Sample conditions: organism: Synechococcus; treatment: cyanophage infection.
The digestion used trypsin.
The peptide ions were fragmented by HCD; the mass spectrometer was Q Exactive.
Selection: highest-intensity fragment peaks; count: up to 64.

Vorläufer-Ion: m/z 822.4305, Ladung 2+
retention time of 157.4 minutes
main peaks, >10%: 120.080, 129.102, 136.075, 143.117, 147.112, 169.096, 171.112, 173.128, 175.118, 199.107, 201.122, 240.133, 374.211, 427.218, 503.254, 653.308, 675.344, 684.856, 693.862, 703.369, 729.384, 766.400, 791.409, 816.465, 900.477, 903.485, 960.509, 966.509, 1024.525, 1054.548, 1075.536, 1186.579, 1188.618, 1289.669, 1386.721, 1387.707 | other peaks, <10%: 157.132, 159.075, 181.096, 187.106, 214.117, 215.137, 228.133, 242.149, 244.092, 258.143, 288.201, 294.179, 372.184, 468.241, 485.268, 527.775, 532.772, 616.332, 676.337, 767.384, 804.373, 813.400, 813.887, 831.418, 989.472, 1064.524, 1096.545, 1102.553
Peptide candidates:
1. VSAPTLDGSLSLEAQR	near certain
Elemental formula: C69H118N20O26
Monoisotopic mass: 1642.8526 Da
Precursor mass error: -3.7 ppm
Explained intensity: 56%
Cleavages seen: 13 of 15
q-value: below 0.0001
Measured neutral mass: 1642.846 Da
Order taken from the database: V1-S2, A14-Q15
Annotated peaks: 159.075 internal SA, 169.096 b(2)-H2O, 171.112 internal PT-CO, 173.128 internal SL-CO, 175.118 y(1), 181.096 internal PT-H2O, 187.106 b(2), 199.107 internal PT, 201.122 internal SL, 215.137 internal TL, 240.133 b(3)-H2O, 258.143 b(3), 374.211 y(3), 427.218 internal PTLD, 503.254 y(4), 616.332 y(5), 684.856 y(13)-H2O++, 693.862 y(13)++, 703.369 y(6), 729.384 y(14)++, 816.465 y(7), 903.485 y(8), 960.509 y(9), 1075.536 y(10), 1188.618 y(11), 1289.669 y(12), 1386.721 y(13)